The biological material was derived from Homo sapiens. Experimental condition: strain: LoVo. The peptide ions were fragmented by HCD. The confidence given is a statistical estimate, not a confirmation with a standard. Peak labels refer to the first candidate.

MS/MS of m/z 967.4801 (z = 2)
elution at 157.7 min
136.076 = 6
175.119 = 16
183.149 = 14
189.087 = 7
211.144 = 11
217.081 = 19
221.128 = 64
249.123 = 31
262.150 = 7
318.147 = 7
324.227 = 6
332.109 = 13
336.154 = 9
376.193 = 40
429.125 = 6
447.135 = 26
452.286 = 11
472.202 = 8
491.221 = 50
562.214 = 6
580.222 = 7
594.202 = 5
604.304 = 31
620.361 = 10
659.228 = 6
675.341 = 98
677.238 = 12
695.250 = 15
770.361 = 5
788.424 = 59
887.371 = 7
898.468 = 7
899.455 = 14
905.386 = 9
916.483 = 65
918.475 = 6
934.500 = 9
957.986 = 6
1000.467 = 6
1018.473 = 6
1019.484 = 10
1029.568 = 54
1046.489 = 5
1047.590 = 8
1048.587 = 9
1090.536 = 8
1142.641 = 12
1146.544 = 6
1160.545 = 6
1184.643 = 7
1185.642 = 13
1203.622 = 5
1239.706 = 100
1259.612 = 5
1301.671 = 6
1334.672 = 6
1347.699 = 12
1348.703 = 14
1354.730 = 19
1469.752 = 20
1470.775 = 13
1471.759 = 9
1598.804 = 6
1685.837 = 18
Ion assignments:
* 175.119 = y1
* 262.150 = y2
* 376.193 = y3
* 491.221 = y4
* 604.304 = y5
* 675.341 = y6
* 788.424 = y7
* 916.483 = y8
* 1029.568 = y9
* 1142.641 = y10
* 1239.706 = y11
* 620.361 = y11(2+)
* 1354.730 = y12
* 1469.752 = y13
* 1598.804 = y14
* 1685.837 = y15
* 249.123 = b2
* 336.154 = b3
* 580.222 = b5
* 695.250 = b6
* 905.386 = b8
* 1018.473 = b9
* 1259.612 = b11
* 898.468 = y8-H2O
* 899.455 = y8-NH3
* 318.147 = b3-H2O
* 562.214 = b5-H2O
* 677.238 = b6-H2O
* 887.371 = b8-H2O
* 1000.467 = b9-H2O
* 221.128 = a2
* 183.149 = internal PI-CO
* 189.087 = internal SE-CO
* 211.144 = internal PI
* 217.081 = internal SE
* 324.227 = internal PIL
* 332.109 = internal SED
* 447.135 = internal SEDD
* 452.286 = internal PILQ
Potential peptides:
  TFSEDDPILQIAIDNSR [0.99]
Molecular formula: C83H132N22O31
Monoisotopic mass: 1932.9429 Da
Explained intensity: 83%
Bond coverage: 15 of 16
Protein: Nuclear pore complex protein Nup155 (NUP155, O75694)
Residues: 272-288
Residues whose order the peaks leave open: T1-F2